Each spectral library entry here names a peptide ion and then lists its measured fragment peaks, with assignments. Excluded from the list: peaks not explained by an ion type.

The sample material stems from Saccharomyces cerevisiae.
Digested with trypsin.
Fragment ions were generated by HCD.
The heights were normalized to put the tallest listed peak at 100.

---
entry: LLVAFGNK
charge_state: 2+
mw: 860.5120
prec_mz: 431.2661
mz: [86.097,199.182,635.357,227.177,536.288,465.250,318.180,129.103,120.081,261.158,748.441,147.114,185.166,171.114,244.131,143.119,84.081,219.115,319.143,448.223,191.119,301.153,213.162,284.199,390.181,618.330,130.087,326.247,276.137,519.261,205.099,243.147,375.206,87.056]
i: [100,70,47,31,30,27,21,17,12,11,9,6,5,5,4,4,4,4,4,3,3,3,3,2,2,2,2,2,2,2,2,1,1,1]
label: ["L/I immonium","a2","y6","b2","y5","y4","y3","y1-H2O","F immonium","y2","y7","y1","internal LV-CO","internal VA","y2-NH3","internal VA-CO","K-NH3 immonium","internal AF","internal FGN","y4-NH3","internal AF-CO","y3-NH3","internal LV","internal LVA","internal AFGN","y6-NH3","y1-NH3","b3","internal AFG","y5-NH3","internal FG","y2-H2O","internal VAFG","N immonium"]
Certainty: 0.99